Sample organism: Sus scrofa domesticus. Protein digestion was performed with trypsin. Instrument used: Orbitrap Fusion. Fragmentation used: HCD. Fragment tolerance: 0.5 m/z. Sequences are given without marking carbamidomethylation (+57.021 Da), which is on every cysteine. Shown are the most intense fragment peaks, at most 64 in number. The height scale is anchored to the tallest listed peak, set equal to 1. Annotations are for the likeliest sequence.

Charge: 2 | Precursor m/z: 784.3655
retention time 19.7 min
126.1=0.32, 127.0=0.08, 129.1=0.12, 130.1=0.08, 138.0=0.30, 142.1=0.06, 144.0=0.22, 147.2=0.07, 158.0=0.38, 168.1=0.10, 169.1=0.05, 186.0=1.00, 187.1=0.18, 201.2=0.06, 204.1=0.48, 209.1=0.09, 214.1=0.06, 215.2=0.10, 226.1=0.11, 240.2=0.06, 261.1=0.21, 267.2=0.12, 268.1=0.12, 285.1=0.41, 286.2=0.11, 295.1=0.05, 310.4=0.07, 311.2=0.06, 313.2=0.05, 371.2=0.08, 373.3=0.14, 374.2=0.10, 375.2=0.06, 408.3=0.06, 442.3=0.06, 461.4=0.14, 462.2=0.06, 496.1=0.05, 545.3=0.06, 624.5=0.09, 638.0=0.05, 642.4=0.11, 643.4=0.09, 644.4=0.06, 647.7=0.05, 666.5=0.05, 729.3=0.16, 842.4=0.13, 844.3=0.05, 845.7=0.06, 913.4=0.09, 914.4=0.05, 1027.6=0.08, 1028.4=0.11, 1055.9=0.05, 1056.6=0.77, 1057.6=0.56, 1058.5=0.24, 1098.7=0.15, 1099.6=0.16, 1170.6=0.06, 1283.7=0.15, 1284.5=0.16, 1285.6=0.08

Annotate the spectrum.
147.2  y1 +K
261.1  y2 +N
461.4  y4 +SI
624.5  y5 +Y
913.4  y7 +EC
1027.6  y8 +N
1098.7  y9 +A
1283.7  y11 +NA
642.4  y11 2+
186.0  b2 +NA
285.1  b3 +V
129.1  y1-H2O
168.1  b2-H2O
267.2  b3-H2O
158.0  a2
371.2  a4
442.3  a5
462.2  y4 13C
914.4  y7 13C

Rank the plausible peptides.
#1 NAVNAANECYSINK [very high, 99%]